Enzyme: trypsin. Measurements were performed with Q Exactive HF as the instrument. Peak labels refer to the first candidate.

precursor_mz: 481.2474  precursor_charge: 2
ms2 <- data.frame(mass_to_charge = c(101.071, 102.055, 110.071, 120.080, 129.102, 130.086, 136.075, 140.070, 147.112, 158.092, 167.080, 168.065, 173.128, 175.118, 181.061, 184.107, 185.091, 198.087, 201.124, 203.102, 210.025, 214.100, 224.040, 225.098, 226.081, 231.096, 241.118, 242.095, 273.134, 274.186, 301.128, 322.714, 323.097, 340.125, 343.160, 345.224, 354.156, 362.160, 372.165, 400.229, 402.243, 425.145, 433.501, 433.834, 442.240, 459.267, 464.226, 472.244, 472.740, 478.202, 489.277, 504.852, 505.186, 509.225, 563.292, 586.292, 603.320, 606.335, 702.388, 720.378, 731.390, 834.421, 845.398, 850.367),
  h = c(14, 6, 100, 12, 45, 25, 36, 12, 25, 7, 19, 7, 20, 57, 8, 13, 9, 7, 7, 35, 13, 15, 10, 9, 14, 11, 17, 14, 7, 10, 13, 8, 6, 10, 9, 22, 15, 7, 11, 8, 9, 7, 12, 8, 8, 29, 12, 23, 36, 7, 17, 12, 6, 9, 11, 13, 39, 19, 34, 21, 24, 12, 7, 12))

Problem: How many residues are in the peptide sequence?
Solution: Residues: 9.

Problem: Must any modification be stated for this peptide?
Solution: No, none to report.

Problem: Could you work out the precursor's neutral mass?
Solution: 960.480 Da, from (m/z − 1.00728) × 2.

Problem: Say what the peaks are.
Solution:
| m/z | ion |
|---|---|
| 175.118 | y1 |
| 345.224 | y3 |
| 402.243 | y4 |
| 489.277 | y5 |
| 603.320 | y6 |
| 702.388 | y7 |
| 158.092 | y1-NH3 |
| 586.292 | y6-NH3 |
| 242.095 | b2-H2O |
| 101.071 | a1 |
| 472.244 | p-H2O^2 |

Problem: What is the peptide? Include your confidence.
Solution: QMVNSGGIR (confidence 99%)

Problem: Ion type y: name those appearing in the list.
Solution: y1, y3, y4, y5, y6 and y7.